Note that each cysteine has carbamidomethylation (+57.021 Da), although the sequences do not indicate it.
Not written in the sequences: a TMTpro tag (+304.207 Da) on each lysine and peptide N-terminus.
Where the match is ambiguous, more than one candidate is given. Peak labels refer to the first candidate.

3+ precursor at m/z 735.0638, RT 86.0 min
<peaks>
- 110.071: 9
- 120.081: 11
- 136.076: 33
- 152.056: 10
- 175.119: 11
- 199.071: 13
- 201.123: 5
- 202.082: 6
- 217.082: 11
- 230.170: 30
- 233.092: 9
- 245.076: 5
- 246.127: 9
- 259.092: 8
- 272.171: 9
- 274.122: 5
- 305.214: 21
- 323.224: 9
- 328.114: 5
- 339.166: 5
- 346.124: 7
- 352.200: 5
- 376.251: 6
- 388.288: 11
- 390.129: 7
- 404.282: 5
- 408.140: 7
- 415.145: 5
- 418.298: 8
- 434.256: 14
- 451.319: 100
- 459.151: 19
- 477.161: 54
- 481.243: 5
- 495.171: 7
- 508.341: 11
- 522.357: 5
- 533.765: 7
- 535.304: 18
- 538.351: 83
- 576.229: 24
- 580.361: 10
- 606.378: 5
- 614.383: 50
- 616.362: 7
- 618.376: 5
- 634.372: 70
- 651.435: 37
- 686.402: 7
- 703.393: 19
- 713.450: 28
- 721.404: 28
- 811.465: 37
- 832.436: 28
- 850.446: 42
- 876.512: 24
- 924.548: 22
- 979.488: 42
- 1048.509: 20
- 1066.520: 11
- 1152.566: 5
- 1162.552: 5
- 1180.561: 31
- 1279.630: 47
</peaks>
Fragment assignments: 451.319 y1; 538.351 y2; 651.435 y3; 811.465 y4; 924.548 y5; 434.256 b1; 535.304 b2; 634.372 b3; 721.404 b4; 850.446 b5; 979.488 b6; 1066.520 b7; 1180.561 b8; 1279.630 b9; 616.362 b3-H2O; 703.393 b4-H2O; 832.436 b5-H2O; 1048.509 b7-H2O; 1162.552 b8-H2O; 606.378 a3; 1152.566 a8; 199.071 int SE-H2O; 201.123 int TV; 202.082 int SN; 217.082 int SE; 246.127 int LC-CO; 259.092 int EE; 274.122 int LC; 328.114 int SEE-H2O; 346.124 int SEE; 305.214 whole tag
Plausible peptides:
- ETVSEESNVLCLSK	99%
PTMs: only the fixed ones | Elemental formula: C81[13C]14H161N19[15N]4O33S | Error: -0.1 ppm | Matched intensity: 63% | Bond coverage: 13 of 13 | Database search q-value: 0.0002 | Species: Mus musculus | Observed mass: 2202.170 Da

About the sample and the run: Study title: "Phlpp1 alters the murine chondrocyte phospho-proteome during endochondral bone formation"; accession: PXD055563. This one is from Mus musculus. Sample conditions: material: chondrocytes; extract: phosphopeptide enriched (Fe-NTA); fraction: 10. The protease here was trypsin. Analysis was carried out on Orbitrap Fusion Lumos.